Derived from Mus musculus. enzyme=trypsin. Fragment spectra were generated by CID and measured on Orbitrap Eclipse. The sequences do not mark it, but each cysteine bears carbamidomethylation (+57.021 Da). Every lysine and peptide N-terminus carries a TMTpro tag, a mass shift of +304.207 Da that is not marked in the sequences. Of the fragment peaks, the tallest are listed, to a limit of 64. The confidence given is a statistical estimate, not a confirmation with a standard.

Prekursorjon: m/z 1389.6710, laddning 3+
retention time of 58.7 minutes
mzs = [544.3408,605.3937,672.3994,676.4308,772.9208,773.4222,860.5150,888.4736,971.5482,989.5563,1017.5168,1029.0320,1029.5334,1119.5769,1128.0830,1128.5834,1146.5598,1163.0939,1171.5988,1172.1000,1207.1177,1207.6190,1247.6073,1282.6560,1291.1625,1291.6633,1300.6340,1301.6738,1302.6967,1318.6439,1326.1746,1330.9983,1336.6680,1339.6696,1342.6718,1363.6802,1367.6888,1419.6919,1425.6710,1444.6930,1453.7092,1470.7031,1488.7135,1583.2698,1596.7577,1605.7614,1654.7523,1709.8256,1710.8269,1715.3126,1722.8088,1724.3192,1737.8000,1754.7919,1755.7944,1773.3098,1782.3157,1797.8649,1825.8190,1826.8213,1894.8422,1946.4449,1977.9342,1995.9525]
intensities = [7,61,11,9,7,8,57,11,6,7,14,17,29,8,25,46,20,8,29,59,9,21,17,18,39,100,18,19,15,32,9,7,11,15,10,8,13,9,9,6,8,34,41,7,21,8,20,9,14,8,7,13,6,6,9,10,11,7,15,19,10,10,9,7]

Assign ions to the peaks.
544.34 (b3) | 605.39 (y3) | 672.40 (b4) | 676.43 (y4) | 772.92 (y12++) | 773.42 (y12++ iso1) | 860.52 (y6) | 888.47 (b6) | 971.55 (y7-H2O) | 989.56 (y7) | 1017.52 (b7) | 1029.03 (y17++) | 1029.53 (y17++ iso1) | 1119.58 (y19-NH3++) | 1128.08 (y19++) | 1128.58 (y19++ iso1) | 1146.56 (b8) | 1163.09 (y20-NH3++) | 1171.60 (y20++) | 1172.10 (y20++ iso1) | 1207.12 (y21++) | 1207.62 (y21++ iso1) | 1247.61 (b9) | 1282.66 (y23-NH3++) | 1291.16 (y23++) | 1291.66 (y23++ iso1) | 1300.63 (b10-H2O) | 1318.64 (b10) | 1419.69 (b11) | 1488.71 (b12-H3PO4) | 1754.79 (b14) | 1755.79 (b14 iso1) | 1773.31 (b32-NH3++) | 1825.82 (b15) | 1826.82 (b15 iso1) | 1894.84 (b16-H2O)

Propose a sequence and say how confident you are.
1) PAAQSEEETATS(ph)PAASPTPQSAERSPSQEPSAPGK: 99%